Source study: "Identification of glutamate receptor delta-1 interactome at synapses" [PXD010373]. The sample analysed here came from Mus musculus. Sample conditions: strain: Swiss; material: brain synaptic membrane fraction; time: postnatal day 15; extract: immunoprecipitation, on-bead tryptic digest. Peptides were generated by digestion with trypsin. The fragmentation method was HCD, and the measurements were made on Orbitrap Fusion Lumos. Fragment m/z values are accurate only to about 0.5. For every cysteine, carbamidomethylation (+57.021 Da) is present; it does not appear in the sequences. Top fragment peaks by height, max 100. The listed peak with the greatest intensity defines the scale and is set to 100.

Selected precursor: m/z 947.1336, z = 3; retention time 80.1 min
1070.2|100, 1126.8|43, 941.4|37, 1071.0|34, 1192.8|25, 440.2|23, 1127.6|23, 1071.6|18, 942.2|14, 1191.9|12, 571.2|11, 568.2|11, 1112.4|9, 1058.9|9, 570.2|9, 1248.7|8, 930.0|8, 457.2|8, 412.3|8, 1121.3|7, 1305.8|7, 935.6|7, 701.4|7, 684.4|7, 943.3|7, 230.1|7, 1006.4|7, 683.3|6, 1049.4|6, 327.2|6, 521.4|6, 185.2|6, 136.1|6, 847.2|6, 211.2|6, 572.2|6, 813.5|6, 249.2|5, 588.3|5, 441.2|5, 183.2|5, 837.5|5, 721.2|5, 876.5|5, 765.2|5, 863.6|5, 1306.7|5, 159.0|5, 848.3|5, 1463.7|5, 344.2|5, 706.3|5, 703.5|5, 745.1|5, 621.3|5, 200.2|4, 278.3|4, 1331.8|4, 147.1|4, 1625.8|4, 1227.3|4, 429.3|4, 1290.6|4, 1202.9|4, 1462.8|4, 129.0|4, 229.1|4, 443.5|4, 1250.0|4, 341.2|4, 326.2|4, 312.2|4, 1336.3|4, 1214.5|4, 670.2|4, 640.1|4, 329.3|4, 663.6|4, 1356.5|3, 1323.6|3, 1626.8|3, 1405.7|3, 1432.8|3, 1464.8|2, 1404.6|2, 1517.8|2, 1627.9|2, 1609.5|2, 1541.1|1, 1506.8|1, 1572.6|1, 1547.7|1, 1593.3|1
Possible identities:
- QTNLMLPESTVYGDVDLSNKINEMK	99%
Monoisotopic mass: 2838.3779 Da
Error: +0.4 ppm
Intensity explained: 52%
Backbone bonds with an ion: 14 of 24
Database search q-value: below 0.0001
From protein: Roundabout homolog 1 (Robo1, O89026)
Position in protein: 988-1012
Taxon: Mus musculus
Neutral mass: 2838.379 Da
Ions assigned: {"136.1": "immonium Y", "147.1": "y1+", "230.1": "b2+", "278.3": "y2+", "326.2": "b3-H2O+", "327.2": "b3-NH3+", "344.2": "b3+", "440.2": "b4-NH3+", "441.2": "b4-NH3+ iso1", "457.2": "b4+", "521.4": "y4+", "570.2": "b5-H2O+", "571.2": "b5-NH3+", "572.2": "b5-NH3+ iso1", "588.3": "b5+", "683.3": "b6-H2O+", "684.4": "b6-NH3+", "701.4": "b6+", "703.5": "y12++", "813.5": "y14++", "876.5": "y7+", "930.0": "b17-H2O++", "941.4": "precursor-H2O+++", "1070.2": "y19++", "1126.8": "y20++", "1191.9": "y21++ or y10+", "1214.5": "b11+", "1248.7": "y22++", "1290.6": "y11+", "1305.8": "y23++", "1356.5": "y24++", "1405.7": "y12+", "1462.8": "y13+", "1625.8": "y14+", "1626.8": "y14+ iso1"}